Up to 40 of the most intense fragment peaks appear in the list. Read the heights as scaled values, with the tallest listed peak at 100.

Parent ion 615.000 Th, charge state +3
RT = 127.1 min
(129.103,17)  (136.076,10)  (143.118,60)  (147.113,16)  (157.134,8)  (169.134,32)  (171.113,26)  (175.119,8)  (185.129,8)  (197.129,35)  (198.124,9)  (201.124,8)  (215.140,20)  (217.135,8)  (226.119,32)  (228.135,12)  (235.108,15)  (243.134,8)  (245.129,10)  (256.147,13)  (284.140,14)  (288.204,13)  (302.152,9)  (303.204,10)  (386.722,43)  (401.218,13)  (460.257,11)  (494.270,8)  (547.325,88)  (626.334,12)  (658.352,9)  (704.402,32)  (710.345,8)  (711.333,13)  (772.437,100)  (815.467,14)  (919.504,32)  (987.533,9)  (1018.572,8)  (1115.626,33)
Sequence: GILDGNSAPVFPQPFGVK
Assignment confidence: 0.90
Modified residues: none; Chemical formula: C86H131N21O24; Calculated mass: 1841.9676 Da; Share of listed intensity explained: 76%; Protein match: ADP-ribosylhydrolase ARH1 (Adprh, P54923); Location: 240-257; Species: Mus musculus; Precursor neutral mass: 1841.978 Da; Residues whose order the peaks leave open: G1-I2, L3-A8, P12-Q13, P14-F15, G16-V17
What each peak is: 129.103 y(1)-H2O; 143.118 a(2); 147.113 y(1); 169.134 int. PV-CO; 171.113 b(2); 197.129 int. PV; 198.124 int. PQ-CO; 217.135 int. FP-CO; 226.119 int. PQ; 245.129 int. FP; 302.152 int. PFG; 303.204 y(3); 386.722 y(7) 2+; 401.218 int. PFGV; 460.257 y(8) 2+; 547.325 y(5); 626.334 int. PQPFGV; 658.352 y(6)-NH3; 710.345 b(8)-H2O; 711.333 b(8)-NH3; 772.437 y(7); 919.504 y(8); 1018.572 y(9); 1115.626 y(10)

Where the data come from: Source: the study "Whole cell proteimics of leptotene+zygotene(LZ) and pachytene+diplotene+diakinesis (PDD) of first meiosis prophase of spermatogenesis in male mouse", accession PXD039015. The origin of the sample is Mus musculus. Enzyme used for proteolysis: trypsin. Fragmentation by HCD; spectra measured on Q Exactive Plus.